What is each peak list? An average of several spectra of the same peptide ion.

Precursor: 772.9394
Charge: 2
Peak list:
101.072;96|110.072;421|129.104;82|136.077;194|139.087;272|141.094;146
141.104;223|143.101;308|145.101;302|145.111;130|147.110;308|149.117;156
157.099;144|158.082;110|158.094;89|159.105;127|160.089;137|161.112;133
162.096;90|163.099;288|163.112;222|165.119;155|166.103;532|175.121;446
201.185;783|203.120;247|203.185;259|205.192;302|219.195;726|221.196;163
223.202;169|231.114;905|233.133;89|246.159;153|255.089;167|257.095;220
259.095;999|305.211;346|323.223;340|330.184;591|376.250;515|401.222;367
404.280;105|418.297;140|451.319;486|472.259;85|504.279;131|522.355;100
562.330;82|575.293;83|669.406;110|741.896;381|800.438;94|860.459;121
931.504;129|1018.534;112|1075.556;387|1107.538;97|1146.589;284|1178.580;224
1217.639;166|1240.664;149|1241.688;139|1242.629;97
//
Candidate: (itraq8)-AWTTLGC(cam)K(itraq8) (confidence 0.90)
Modified residues: an iTRAQ 8-plex tag on the N-terminus, carbamidomethylation on C7 and an iTRAQ 8-plex tag on K8 | Formula: C55[13C]14H113N17[15N]2O18S | Monoisotopic mass: 1543.8642 Da | Source protein: D-alanine--D-alanine ligase B (ddlB, P07862) | Taxon: Escherichia coli | Stretches of unproven order: T3-C7
Ions assigned: y1 (451.319); b1 (376.250); b2 (562.330); cleaved tag (305.211)

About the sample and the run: organism=Escherichia coli. Ions fragmented via HCD.